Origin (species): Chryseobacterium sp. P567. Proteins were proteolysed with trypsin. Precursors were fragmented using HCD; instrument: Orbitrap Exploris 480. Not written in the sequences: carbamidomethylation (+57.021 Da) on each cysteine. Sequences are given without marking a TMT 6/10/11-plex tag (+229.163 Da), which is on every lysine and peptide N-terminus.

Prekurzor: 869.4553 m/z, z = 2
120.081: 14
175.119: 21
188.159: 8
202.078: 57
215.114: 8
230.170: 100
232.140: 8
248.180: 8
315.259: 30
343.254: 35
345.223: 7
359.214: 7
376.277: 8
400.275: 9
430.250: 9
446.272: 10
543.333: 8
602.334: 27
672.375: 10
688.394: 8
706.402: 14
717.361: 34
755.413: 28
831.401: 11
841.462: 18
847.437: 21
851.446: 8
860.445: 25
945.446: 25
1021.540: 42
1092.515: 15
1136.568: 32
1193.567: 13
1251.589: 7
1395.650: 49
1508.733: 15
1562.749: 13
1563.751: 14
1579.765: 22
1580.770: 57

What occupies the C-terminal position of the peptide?
Arginine, R.

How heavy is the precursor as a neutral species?
First m/z − 1.00728, then × 2: 1736.896 Da.

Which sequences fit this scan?
IGSDDNNFTVTLGR (prob. 0.99)

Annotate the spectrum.
- immonium F, 120.081
- y(1), 175.119
- y(2)-NH3, 215.114
- whole tag, 230.170
- y(2), 232.140
- a(1), 315.259
- b(1), 343.254
- y(3), 345.223
- b(2), 400.275
- y(4), 446.272
- b(4), 602.334
- b(5), 717.361
- b(6), 831.401
- precursor-H2O^2+, 860.445
- b(7), 945.446
- y(9), 1021.540
- b(8), 1092.515
- y(10), 1136.568
- b(9), 1193.567
- y(11), 1251.589
- y(13), 1395.650

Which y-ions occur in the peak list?
y1, y2, y3, y4, y9, y10, y11 and y13.

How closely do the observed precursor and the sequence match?
The calculated m/z is 869.4521, so the error is +3.7 ppm.